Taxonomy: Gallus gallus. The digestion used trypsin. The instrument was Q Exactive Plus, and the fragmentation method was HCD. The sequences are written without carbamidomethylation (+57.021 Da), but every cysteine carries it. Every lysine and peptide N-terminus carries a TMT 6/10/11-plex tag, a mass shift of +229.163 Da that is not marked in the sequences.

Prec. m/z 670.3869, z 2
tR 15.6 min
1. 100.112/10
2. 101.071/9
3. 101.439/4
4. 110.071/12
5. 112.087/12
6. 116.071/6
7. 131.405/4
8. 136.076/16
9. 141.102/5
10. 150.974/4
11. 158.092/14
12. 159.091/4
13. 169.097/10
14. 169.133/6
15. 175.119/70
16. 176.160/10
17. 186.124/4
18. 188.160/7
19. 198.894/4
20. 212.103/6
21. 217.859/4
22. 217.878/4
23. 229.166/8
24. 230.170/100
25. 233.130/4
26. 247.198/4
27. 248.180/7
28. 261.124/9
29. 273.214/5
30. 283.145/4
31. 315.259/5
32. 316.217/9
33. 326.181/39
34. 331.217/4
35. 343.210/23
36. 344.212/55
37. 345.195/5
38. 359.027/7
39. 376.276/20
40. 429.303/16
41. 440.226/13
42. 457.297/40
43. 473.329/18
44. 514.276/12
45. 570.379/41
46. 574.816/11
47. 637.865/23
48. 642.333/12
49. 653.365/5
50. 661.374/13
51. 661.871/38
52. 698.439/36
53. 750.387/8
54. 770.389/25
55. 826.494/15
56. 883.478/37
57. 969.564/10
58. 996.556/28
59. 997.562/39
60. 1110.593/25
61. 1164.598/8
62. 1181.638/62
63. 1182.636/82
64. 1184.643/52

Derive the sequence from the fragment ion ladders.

Converting the precursor at m/z 670.3869 (2+) to neutral mass gives 1338.759 Da.

From a start of water plus a proton (19.018), the y ions read from the C-terminal end:
y1 175.119: +156.101 = R
y3 343.210: +168.091 = maybe A + P; order not shown
y5 514.276: +171.066 = maybe G + N; order not shown
y6 642.333: +128.057 = Q
y7 770.389: +128.056 = Q
y8 883.478: +113.089 = L/I
y9 996.556: +113.078 = L/I
From the last y ion to the intact peptide (MH+): 343.21 = N with the terminal +229.16

Series: b; read from: N-terminus; start: a proton (1.007):
b1 344.212: +343.205 = N with the terminal +229.16
b2 457.297: +113.085 = L/I
b3 570.379: +113.082 = L/I
b4 698.439: +128.060 = Q
b5 826.494: +128.055 = Q
b7 997.562: +171.068 = maybe G + N; order not shown
Whole peptide (MH+, less water) minus the last b ion: 324.19 = an unresolved gap

So far the sequence reads NLLQQ[gap 171.068][gap 168.091]R, with masses in place of the unread parts. I and L are not distinguished.

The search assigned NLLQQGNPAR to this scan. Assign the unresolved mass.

GN accounts for the 171.068 gap (calc. 171.064).
PA accounts for the 168.091 gap (calc. 168.090).
Calculated mass 1338.757 Da; observed 1338.759 Da.

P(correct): 0.99
Fragment ions: 101.071: Imm-Q, 112.087: Imm-R-NH3, 141.102: internal PA-CO, 158.092: y1-NH3, 169.097: internal PA, 175.119: y1, 212.103: internal NP, 230.170: whole tag, 316.217: a1, 326.181: y3-NH3, 343.210: y3, 344.212: b1, 429.303: a2, 440.226: y4-NH3, 457.297: b2, 514.276: y5, 570.379: b3, 642.333: y6, 661.374: precursor-H2O 2+, 661.871: precursor-NH3 2+, 698.439: b4, 770.389: y7, 826.494: b5, 883.478: y8, 969.564: a7, 996.556: y9, 997.562: b7